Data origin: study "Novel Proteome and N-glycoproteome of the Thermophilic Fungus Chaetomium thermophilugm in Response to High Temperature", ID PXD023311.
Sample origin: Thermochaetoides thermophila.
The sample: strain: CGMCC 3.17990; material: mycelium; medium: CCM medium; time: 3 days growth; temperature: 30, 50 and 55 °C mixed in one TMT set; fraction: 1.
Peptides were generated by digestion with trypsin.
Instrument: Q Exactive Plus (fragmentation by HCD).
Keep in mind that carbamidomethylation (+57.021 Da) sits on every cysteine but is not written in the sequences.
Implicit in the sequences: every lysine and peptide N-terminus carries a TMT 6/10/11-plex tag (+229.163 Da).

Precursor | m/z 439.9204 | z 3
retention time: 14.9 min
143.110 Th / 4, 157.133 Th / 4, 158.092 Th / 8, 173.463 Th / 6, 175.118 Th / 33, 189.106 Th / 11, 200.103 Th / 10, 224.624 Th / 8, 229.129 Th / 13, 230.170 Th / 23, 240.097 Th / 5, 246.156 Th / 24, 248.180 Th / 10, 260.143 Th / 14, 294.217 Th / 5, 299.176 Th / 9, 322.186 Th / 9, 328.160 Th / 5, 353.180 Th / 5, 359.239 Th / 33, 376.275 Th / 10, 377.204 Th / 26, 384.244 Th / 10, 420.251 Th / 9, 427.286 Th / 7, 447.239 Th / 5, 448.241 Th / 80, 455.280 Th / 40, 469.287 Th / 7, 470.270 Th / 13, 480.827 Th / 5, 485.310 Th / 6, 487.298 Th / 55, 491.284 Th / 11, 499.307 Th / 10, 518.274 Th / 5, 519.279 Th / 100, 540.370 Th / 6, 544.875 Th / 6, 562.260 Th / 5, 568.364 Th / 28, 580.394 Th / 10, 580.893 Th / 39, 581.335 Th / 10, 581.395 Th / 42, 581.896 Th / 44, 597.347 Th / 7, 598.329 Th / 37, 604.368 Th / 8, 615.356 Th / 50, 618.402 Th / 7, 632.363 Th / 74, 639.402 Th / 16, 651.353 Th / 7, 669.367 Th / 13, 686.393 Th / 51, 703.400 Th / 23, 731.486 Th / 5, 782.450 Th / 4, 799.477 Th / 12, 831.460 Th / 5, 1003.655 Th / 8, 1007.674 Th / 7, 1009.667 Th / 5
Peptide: M(ox)AALAQQIAR (very strong)
Modifications: oxidation on M1 | Mass error: -3.3 ppm | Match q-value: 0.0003 | Source protein: O-methyltransferase C-terminal domain-containing protein (CTHT_0014040, G0S1L6) | Position in protein: 87-96 | Precursor neutral mass: 1316.739 Da
Assigned peaks: 158.092: y1-17, 175.118: y1, 200.103: int AQ, 229.129: y2-17, 230.170: intact tag, 246.156: y2, 328.160: int AQQ, 359.239: y3, 377.204: b1, 384.244: b2-64, 420.251: a2, 448.241: b2, 455.280: b3-64, 469.287: y4-18, 470.270: y4-17, 487.298: y4, 491.284: a3, 519.279: b3, 568.364: b4-64, 598.329: y5-17, 604.368: a4, 615.356: y5, 632.363: b4, 639.402: b5-64, 669.367: y6-17, 686.393: y6, 703.400: b5, 782.450: y7-17, 799.477: y7, 831.460: b6